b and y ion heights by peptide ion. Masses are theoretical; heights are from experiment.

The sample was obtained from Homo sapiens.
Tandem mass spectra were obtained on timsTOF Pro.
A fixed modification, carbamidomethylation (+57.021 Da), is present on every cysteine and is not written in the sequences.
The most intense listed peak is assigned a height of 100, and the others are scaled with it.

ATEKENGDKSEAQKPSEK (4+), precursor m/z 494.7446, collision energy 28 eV
363.187 87 y3
394.219 63 y7²⁺
458.740 84 y8²⁺
460.240 100 y4
502.256 96 y9²⁺
559.272 34 b5
566.304 85 y10²⁺
588.335 13 y5
595.270 15 b11²⁺
630.789 28 b12²⁺
652.328 43 y12²⁺
709.350 81 y13²⁺
730.337 14 b7
773.871 35 y14²⁺
787.431 47 y7
807.392 99 b15²⁺
916.473 29 y8

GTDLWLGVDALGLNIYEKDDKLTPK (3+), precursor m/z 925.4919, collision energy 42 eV
244.166 54 y2
274.103 97 b3
345.213 33 y3
387.187 87 b4
458.297 39 y4
472.774 31 y8²⁺
537.295 20 y9²⁺
573.267 100 b5
586.392 65 y5
686.351 75 b6
701.419 19 y6
732.391 64 y12²⁺
743.372 29 b7
816.446 25 y7
817.443 9 y14²⁺
842.441 56 b8
873.985 53 y15²⁺
909.504 41 y16²⁺
944.541 33 y8
967.017 40 y17²⁺
1016.552 9 y18²⁺
1045.062 96 y19²⁺
1073.584 29 y9
1101.604 70 y20²⁺
1194.644 58 y21²⁺
1236.647 19 y10
1266.155 24 b23²⁺
1314.681 22 b24²⁺

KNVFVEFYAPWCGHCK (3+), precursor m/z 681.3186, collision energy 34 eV
307.143 64 y2
342.214 46 b3
424.171 38 y6²⁺
432.734 35 b7²⁺
444.202 35 y3
472.697 76 y7²⁺
489.282 27 b4
508.215 37 y8²⁺
588.350 44 b5
661.254 48 y5
663.281 28 y10²⁺
717.393 15 b6
771.366 17 b12²⁺
777.337 37 y12²⁺
847.334 37 y6
864.461 100 b7
868.406 24 b14²⁺
900.405 17 y14²⁺
944.387 45 y7
1015.424 36 y8
1027.525 17 b8
1098.562 29 b9
1178.487 8 y9